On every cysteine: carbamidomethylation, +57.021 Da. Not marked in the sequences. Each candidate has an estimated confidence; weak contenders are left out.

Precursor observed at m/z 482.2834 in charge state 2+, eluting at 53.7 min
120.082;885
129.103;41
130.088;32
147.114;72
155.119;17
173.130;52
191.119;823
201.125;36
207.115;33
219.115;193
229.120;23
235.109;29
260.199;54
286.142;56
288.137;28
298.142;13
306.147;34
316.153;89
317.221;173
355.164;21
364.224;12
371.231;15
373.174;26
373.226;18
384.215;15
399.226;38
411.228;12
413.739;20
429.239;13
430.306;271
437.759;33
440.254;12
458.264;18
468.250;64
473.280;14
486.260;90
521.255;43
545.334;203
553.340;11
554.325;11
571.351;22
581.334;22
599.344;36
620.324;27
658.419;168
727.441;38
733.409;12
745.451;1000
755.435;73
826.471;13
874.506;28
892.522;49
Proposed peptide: AFSLDLGLK
Est. probability: 0.99
Mods: none; Calculated monoisotopic mass: 962.5437 Da; Precursor mass error: +8.9 ppm; Intensity explained: 89%; Cleavages seen: 8 of 8; From protein: Sex hormone-binding globulin (SHBG, P04278); Residues: 249-257; Observed mass: 962.552 Da; Residues the ladder does not order: none
Interpreted peaks:
120.082;885 [immonium F]
129.103;41 [y1-H2O]
130.088;32 [y1-NH3]
147.114;72 [y1]
155.119;17 [?]
173.130;52 [int SL-CO]
191.119;823 [a2]
201.125;36 [int SL]
207.115;33 [int FS-CO]
219.115;193 [b2]
229.120;23 [int LD]
235.109;29 [int FS]
260.199;54 [y2]
286.142;56 [int DLG]
288.137;28 [b3-H2O]
298.142;13 [int SLD-H2O]
306.147;34 [b3]
316.153;89 [int SLD]
317.221;173 [y3]
355.164;21 [?]
364.224;12 [y7-H2O^2]
371.231;15 [?]
373.174;26 [?]
373.226;18 [y7^2]
384.215;15 [?]
399.226;38 [int LDLG]
411.228;12 [?]
413.739;20 [?]
429.239;13 [int SLDL]
430.306;271 [y4]
437.759;33 [y8-H2O^2]
440.254;12 [?]
458.264;18 [?]
468.250;64 [?]
473.280;14 [parent-H2O^2]
486.260;90 [?]
521.255;43 [?]
545.334;203 [y5]
553.340;11 [?]
554.325;11 [?]
571.351;22 [?]
581.334;22 [?]
599.344;36 [?]
620.324;27 [?]
658.419;168 [y6]
727.441;38 [y7-H2O]
733.409;12 [?]
745.451;1000 [y7]
755.435;73 [?]
826.471;13 [?]
874.506;28 [y8-H2O]
892.522;49 [y8]

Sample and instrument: The analysed material came from Homo sapiens. Fragmentation: HCD.